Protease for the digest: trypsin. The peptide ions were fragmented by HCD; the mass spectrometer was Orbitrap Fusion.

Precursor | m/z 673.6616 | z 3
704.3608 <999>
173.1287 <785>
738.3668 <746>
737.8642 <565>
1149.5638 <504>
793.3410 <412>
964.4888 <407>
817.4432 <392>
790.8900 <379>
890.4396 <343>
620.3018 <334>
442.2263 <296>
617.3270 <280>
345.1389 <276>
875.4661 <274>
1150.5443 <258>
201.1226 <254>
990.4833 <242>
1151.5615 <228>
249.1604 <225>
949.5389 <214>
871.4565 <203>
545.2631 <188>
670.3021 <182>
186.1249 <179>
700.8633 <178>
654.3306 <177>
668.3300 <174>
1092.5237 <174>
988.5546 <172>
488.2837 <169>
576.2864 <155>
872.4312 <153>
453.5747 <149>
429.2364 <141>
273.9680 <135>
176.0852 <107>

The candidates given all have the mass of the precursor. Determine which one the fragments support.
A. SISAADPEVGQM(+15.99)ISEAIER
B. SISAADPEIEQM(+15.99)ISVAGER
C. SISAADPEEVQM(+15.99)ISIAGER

Answer A: SISAADPEVGQM(+15.99)ISEAIER. b and y ions matched: 10 for A, 3 for B and 3 for C.

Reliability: 0.99
Assignments:
* 488.2837 = y4
* 617.3270 = y5
* 704.3608 = y6
* 817.4432 = y7
* 964.4888 = y8
* 1092.5237 = y9
* 1149.5638 = y10
* 737.8642 = y13²⁺
* 201.1226 = b2
* 545.2631 = b6
* 173.1287 = a2
* 345.1389 = int. SAAD
* 738.3668 = y13²⁺ iso1